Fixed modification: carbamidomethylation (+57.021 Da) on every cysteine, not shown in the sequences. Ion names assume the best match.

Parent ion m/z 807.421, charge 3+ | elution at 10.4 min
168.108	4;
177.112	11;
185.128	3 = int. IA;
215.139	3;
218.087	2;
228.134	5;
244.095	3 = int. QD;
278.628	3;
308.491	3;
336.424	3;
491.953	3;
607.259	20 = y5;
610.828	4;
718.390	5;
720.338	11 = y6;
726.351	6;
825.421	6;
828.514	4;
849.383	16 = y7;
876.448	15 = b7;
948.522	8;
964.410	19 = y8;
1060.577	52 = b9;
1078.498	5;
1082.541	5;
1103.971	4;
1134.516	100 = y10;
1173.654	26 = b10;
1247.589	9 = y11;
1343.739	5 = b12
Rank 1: YKDLQDIIAILGLDELSEEDK, probability 0.90
PTMs: none
Intensity explained: 77%
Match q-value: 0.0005
Protein: ATP synthase subunit beta (atpD, P55988)
Neutral mass: 2419.241 Da
Order taken from the database: Y1-I7, I8-A9, S17-K21

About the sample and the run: Conditions of this sample: organism: Helicobacter pylori. Proteolytic enzyme: trypsin.